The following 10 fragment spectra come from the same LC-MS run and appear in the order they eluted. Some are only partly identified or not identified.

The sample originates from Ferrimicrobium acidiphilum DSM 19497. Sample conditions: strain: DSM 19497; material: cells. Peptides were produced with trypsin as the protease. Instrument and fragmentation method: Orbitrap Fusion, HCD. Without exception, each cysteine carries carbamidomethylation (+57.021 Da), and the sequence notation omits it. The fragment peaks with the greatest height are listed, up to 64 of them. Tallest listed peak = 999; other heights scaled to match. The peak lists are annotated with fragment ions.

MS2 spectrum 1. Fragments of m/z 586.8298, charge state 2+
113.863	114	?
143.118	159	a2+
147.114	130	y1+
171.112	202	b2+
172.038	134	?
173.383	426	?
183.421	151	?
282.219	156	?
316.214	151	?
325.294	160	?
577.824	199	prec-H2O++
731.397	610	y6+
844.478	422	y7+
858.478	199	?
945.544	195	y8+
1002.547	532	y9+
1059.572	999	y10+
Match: LGGTLQ[Deamidated]NDILK [0.65]; alternatively IGGTIQ[Deamidated]NDILK [0.20]; alternatively IGGTIQN[Deamidated]DILK [0.10]

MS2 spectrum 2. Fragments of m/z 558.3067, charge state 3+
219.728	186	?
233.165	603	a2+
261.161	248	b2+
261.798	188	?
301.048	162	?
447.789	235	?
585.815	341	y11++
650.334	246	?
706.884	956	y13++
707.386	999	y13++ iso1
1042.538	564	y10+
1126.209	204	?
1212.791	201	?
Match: FLIEKPFGHDLASAK [0.90]
Modifications: none | Mass error: -0.1 ppm

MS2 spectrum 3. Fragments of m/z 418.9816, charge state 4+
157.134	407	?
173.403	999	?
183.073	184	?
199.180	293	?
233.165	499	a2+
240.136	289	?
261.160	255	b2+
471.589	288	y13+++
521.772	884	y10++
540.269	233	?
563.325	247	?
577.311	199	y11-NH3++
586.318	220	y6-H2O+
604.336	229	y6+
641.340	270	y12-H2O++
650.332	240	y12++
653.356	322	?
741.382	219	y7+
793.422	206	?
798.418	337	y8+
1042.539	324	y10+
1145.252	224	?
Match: FLIEKPFGHDLASAK [0.90]
Modifications: none | Mass error: -0.7 ppm

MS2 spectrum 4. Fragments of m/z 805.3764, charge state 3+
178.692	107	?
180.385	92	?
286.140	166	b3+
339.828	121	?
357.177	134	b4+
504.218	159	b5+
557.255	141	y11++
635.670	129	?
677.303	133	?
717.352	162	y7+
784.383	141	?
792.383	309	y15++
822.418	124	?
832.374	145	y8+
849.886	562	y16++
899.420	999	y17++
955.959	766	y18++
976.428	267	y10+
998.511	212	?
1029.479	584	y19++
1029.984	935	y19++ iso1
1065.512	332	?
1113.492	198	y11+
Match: GDLAM[Oxidation]LVDEN[Deamidated]LIHGSDSPASAER [0.85]
Modifications: oxidation on M5 and deamidation on N10 | Mass error: +0.3 ppm

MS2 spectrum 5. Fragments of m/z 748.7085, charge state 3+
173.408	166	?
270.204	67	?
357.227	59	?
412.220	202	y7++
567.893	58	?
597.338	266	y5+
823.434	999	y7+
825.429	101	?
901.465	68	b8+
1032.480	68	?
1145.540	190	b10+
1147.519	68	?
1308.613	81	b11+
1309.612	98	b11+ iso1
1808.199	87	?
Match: IIELM[Oxidation]DAVDEYIPEPDRPL [0.90]
Modifications: oxidation on M5 | Mass error: +0.2 ppm

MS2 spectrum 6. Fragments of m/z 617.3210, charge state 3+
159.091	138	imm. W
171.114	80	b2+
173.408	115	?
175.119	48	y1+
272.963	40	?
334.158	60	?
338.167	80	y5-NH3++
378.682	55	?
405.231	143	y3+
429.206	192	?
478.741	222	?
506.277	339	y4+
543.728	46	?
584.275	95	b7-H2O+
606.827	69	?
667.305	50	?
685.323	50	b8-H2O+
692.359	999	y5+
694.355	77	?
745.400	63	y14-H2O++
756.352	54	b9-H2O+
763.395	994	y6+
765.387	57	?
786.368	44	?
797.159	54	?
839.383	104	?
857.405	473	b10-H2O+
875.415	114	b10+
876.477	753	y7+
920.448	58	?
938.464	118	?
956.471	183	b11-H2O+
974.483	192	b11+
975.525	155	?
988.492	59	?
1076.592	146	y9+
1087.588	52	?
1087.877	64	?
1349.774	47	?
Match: VAGDGTTTATVLAWTMVR [0.99]
Modifications: none | Mass error: +0.4 ppm

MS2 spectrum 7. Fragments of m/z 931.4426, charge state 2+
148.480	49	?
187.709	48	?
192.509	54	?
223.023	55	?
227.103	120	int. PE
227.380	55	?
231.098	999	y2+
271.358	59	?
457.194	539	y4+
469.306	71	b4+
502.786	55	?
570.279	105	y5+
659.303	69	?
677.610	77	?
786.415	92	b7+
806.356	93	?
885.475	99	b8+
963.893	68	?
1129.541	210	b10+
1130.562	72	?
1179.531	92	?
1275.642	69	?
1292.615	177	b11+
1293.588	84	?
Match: IIELMDAVDEYIPEPD [0.90]
Modifications: none | Mass error: +0.2 ppm

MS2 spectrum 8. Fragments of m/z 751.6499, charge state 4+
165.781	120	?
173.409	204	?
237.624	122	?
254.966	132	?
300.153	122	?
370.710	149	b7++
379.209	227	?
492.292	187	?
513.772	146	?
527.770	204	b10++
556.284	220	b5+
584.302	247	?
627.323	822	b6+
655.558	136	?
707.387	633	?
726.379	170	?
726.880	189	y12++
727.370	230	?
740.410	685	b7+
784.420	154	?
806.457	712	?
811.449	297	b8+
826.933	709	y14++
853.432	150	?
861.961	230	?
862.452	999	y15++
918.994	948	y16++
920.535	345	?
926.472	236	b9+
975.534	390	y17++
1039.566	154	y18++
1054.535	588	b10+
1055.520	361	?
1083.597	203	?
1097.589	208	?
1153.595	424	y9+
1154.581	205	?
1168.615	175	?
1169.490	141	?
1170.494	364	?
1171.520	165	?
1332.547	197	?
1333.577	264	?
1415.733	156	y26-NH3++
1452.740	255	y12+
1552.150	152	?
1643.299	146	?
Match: RANDVAIADQLLASIGQ[Deamidated]ISDIFWETKK [0.80]

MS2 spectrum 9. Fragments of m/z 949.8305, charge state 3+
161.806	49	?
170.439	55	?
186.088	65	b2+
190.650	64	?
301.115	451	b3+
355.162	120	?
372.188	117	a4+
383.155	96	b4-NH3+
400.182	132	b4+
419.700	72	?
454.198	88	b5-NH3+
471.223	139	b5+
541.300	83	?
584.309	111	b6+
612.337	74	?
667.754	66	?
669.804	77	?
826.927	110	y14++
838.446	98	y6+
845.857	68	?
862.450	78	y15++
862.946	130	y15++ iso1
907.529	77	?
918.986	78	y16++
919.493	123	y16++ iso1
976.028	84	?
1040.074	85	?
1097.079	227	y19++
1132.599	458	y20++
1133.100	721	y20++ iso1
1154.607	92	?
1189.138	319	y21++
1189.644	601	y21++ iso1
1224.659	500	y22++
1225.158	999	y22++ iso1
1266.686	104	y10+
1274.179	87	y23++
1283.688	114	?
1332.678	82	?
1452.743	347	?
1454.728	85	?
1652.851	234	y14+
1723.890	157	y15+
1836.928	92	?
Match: ANDVAIADQLLASIGQ[Deamidated]ISDIFWETKK [0.85]
Modifications: deamidation on Q16 | Mass error: -0.2 ppm

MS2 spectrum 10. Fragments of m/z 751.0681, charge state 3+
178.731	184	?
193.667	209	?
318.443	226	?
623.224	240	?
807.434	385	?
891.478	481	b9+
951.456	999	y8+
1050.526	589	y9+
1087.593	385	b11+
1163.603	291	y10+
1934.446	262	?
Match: VHLELGGNAPVIVFDDANITR with an M+1 precursor [0.60]